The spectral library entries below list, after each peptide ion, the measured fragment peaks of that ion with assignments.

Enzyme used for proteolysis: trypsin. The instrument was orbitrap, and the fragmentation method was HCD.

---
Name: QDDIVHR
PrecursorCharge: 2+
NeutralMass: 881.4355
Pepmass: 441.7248
peak_mz: [175.119, 216.826, 226.082, 226.450, 226.474, 253.665, 272.087, 284.641, 312.177, 321.340, 328.107, 359.117, 404.197, 411.248, 412.258, 433.219, 524.339, 611.360]
rel: [568, 190, 217, 417, 255, 231, 274, 327, 597, 183, 655, 215, 221, 999, 247, 214, 231, 342]
assignment: ["y1", null, "b2-H2O", null, null, null, null, null, "y2", null, null, "b3", null, "y3", null, "prec-NH3++", "y4", null]
Conf.: fairly high

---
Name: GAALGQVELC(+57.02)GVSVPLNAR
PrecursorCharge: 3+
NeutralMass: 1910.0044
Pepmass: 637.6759
peak_mz: [101.071, 120.080, 129.066, 129.102, 133.042, 133.085, 136.075, 147.112, 155.081, 158.093, 159.112, 175.118, 177.111, 183.148, 186.087, 187.107, 189.086, 200.102, 204.133, 211.144, 217.080, 267.654, 285.191, 285.670, 299.170, 325.185, 360.197, 370.208, 473.283, 534.300, 553.304, 570.334, 621.333, 669.400, 720.405, 721.395, 756.434, 912.521, 1056.501, 1072.538]
rel: [98, 175, 178, 164, 181, 416, 118, 39, 87, 34, 389, 161, 164, 123, 43, 108, 70, 322, 35, 34, 108, 40, 38, 315, 74, 71, 91, 66, 43, 89, 83, 999, 116, 40, 179, 73, 450, 137, 41, 114]
assignment: ["a2", null, "b2", null, "imm(C(cam))", null, null, null, null, "y1-NH3", "VS-CO internal", "y1", null, "PL-CO internal", "GQ internal", "VS internal", null, "b3", null, "PL internal", null, null, null, "y5++", "LGQ internal", "PLN internal", "y3", "b5", "y4", null, "y5-NH3", "y5", null, "y6", null, null, "y7", "y9", "b11", null]
Conf.: high

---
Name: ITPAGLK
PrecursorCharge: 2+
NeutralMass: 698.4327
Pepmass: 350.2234
peak_mz: [107.086, 109.065, 114.961, 121.101, 125.096, 125.107, 127.039, 129.055, 129.102, 130.086, 133.086, 141.055, 141.102, 142.122, 147.113, 149.096, 151.097, 152.107, 167.106, 169.097, 169.133, 187.144, 197.927, 215.139, 226.118, 243.157, 260.196, 279.139, 293.870, 297.152, 311.207, 317.218, 327.166, 339.202, 357.212, 388.255, 398.241, 467.298, 485.307, 586.356]
rel: [72, 45, 138, 49, 40, 62, 82, 48, 234, 111, 129, 49, 148, 498, 244, 45, 49, 122, 188, 163, 83, 999, 194, 317, 584, 448, 68, 63, 55, 214, 447, 356, 40, 228, 80, 357, 49, 50, 951, 155]
assignment: [null, null, null, null, null, null, null, null, "y1-H2O", "y1-NH3", null, null, "PA-CO internal", null, "y1", null, null, null, null, "PA internal", null, "a2", null, "b2", "PAG internal", "y5++", "y2", null, null, null, null, "y3", "TPAG internal", "PAGL internal", null, "y4", null, null, "y5", "y6"]
Conf.: high